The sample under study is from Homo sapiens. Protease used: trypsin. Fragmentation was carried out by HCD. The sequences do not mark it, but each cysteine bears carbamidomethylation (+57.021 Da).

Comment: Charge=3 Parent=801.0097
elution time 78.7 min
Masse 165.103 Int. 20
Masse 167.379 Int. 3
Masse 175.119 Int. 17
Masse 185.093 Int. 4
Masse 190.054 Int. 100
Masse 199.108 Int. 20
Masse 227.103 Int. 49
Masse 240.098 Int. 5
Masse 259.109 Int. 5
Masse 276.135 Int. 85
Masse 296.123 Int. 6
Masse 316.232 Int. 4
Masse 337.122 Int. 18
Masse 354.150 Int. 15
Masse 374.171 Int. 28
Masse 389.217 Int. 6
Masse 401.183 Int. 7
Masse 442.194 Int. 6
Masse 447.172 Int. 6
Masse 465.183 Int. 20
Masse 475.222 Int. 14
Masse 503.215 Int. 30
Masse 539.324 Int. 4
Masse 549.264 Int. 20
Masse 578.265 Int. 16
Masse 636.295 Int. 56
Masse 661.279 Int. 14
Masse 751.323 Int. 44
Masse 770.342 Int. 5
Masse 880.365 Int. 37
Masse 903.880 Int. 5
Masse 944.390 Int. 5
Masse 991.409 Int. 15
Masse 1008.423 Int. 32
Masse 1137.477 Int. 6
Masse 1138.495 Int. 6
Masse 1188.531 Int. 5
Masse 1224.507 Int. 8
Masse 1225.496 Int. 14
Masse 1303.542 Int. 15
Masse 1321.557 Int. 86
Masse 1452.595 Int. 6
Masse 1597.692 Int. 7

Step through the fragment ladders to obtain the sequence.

Taking the precursor at m/z 801.0097 with its charge of 3+, we get a neutral mass of 2400.007 Da.

In the y series, reading runs from the C-terminus and begins at water plus a proton (19.018):
y1 175.119: +156.101 = R
y(n) 549.264: +374.145 = a stretch that the mass alone does not identify
y(n) 636.295: +87.031 = S
y(n) 751.323: +115.028 = D
y(n) 880.365: +129.042 = E
y(n) 1008.423: +128.058 = Q
y(n) 1137.477: +129.054 = E
y(n) 1224.507: +87.030 = S
y(n) 1321.557: +97.050 = P
Whole peptide (MH+) minus the last y ion: 1079.46 = a stretch that the mass alone does not identify

We read the b series from the N-terminus, starting from a proton (1.007):
b1 190.054: +189.047 = M(+15.99) with the terminal +42.01
b2 337.122: +147.068 = F
b3 465.183: +128.061 = Q
b4 578.265: +113.082 = L/I

From b 578.265, y 1321.557 and the neutral mass: 502.20 = a stretch that the mass alone does not identify

Reading, N- to C-terminus: (+42.01)-M(+15.99)FQL<502.20>PSEQEDS<374.145>R (unresolved stretches are given as masses). Each L may be isoleucine.

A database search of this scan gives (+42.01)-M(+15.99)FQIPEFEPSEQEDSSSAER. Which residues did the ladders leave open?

PEFE weighs 502.206, for the gap of 502.20.
SSAE weighs 374.144, for the gap of 374.145.
Its calculated mass is 2400.006 Da, and the precursor gives 2400.007.

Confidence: secure
Fragment ions:
- y1+, 175.12
- int(PS), 185.09
- b1+, 190.05
- int(PE-CO), 199.11
- int(PE), 227.10
- int(FQ), 276.14
- b2+, 337.12
- int(PEF), 374.17
- int(FQI), 389.22
- b3-CH4SO+, 401.18
- int(PSEQ), 442.19
- b3-H2O+, 447.17
- b3+, 465.18
- int(PEFE), 503.22
- y5+, 549.26
- b4+, 578.27
- y6+, 636.30
- y12++, 661.28
- y7+, 751.32
- y8+, 880.37
- y16-NH3++, 903.88
- y9-NH3+, 991.41
- y9+, 1008.42
- y10+, 1137.48
- y11+, 1224.51
- y12-H2O+, 1303.54
- y12+, 1321.56